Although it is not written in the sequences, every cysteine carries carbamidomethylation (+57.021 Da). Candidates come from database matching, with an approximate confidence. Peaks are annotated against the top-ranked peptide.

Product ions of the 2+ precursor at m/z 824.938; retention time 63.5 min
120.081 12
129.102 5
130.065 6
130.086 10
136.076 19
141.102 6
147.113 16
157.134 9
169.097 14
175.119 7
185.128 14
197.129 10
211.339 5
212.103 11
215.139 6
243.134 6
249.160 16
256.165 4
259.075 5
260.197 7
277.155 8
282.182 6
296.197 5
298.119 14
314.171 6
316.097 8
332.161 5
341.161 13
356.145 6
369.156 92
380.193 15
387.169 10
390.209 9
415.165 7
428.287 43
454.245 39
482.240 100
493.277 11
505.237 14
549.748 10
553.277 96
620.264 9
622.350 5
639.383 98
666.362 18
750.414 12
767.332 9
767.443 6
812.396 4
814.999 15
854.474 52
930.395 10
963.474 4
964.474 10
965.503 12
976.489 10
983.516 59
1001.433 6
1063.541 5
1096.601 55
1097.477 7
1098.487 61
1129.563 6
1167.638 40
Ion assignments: b4 at 482.240 | y6 at 639.383 | b5 at 553.277 | b3 at 369.156 | y9 at 983.516 | y10 at 1096.601 | y8 at 854.474 | y4 at 428.287 | y11 at 1167.638 | a4 at 454.245 | b6 at 666.362 | y1 at 147.113 | int. PNPA at 380.193 | int. PA at 169.097 | int. AL at 185.128 | b2 at 298.119 | a3 at 341.161 | y9-H2O at 965.503 | y7-NH3 at 750.414 | int. PNPAI at 493.277 | int. PN at 212.103 | y1-NH3 at 130.086 | int. AL-CO at 157.134 | y2 at 260.197 | int. PA-CO at 141.102 | int. LE-CO at 215.139 | int. LE at 243.134 | y7 at 767.443 | int. ALE at 314.171 | int. PAI at 282.182 | y6-NH3 at 622.350 | y1-H2O at 129.102 | int. ALA at 256.165
Candidate sequences:
* [-17.0265]-QWALALESQPNPAIK - very high
Share of listed intensity explained: 74% | Source protein: Uncharacterized protein sll0005 (sll0005, Q55680) | Position in protein: 662-676 | Order not shown by the fragments: Q1-W2, P10-N11, P12-A13

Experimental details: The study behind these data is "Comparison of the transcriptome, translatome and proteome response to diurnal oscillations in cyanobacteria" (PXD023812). Organism(s): Synechocystis sp. PCC 6803 substr. GT-I. Experimental condition: strain: PCC 6803 substrain GT-I; material: cells; medium: BG-11; setting: turbidostat photobioreactor, artificial day-night light regime, 7% CO2. Digested with trypsin. For these measurements the instrument was Q Exactive HF and fragmentation was done by HCD.